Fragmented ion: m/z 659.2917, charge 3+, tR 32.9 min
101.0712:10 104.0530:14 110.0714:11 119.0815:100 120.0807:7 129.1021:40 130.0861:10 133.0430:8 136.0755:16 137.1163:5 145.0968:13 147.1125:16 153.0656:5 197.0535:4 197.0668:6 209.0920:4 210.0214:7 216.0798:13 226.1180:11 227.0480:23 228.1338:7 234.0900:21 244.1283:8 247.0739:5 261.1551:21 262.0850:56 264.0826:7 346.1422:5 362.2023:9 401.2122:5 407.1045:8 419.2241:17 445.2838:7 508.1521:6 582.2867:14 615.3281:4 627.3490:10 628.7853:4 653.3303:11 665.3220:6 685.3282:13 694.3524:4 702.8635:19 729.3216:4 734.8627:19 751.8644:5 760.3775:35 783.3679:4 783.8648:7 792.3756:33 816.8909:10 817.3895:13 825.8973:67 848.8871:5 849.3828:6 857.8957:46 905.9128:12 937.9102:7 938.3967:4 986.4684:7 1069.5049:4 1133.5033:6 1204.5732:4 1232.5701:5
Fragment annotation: 147.1125 y(1) +K | 261.1551 y(2) +N | 362.2023 y(3) +T | 419.2241 y(4) +G | 582.2867 y(5) +Y | 729.3216 y(6) +M[+15.9949] | 628.7853 y(10)^2 | 685.3282 y(11)^2 +L | 734.8627 y(12)^2 +V | 792.3756 y(13)^2 +D | 857.8957 y(14)^2 +M | 937.9102 y(15)^2 +C[+57.0215] | 262.0850 b(2) +TC[+57.0215] | 508.1521 b(4) +MD | 129.1021 y(1)-H2O | 130.0861 y(1)-NH3 | 244.1283 y(2)-NH3 | 401.2122 y(4)-H2O | 665.3220 y(6)-CH4SO | 653.3303 y(11)-CH4SO^2 | 702.8635 y(12)-CH4SO^2 | 760.3775 y(13)-CH4SO^2 | 783.3679 y(13)-H2O^2 | 783.8648 y(13)-NH3^2 | 825.8973 y(14)-CH4SO^2 | 848.8871 y(14)-H2O^2 | 849.3828 y(14)-NH3^2 | 905.9128 y(15)-CH4SO^2 | 234.0900 a(2) | 247.0739 MD internal | 346.1422 MDV internal | 407.1045 C[+57.0215]MD internal | 101.0712 Q immonium | 104.0530 M immonium | 133.0430 C(cam) immonium | 136.0755 Y immonium
Putative IDs:
* TC[+57.0215]MDVLRENQM[+15.9949]YGTNK	0.99
Chemical formula: C79H130N24O29S3 | Error: -3.3 ppm | Bonds covered: 12 of 15 | Source protein: Kinesin-like protein KIF23 (KIF23, Q02241) | Position in protein: 369-384 | Organism: Homo sapiens | Order not fixed by the main ion series: R7-Q10

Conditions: The material is from Homo sapiens. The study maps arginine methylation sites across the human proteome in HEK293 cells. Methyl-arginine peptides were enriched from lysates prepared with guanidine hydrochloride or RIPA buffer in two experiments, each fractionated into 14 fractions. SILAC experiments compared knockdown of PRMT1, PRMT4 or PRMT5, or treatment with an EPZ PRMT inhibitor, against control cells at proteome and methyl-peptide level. Conditions of this sample: strain: HEK293; material: cells; extract: total proteome; method: SILAC labelling; fraction: 03. Protein digestion was performed with trypsin. The data were collected using HCD fragmentation.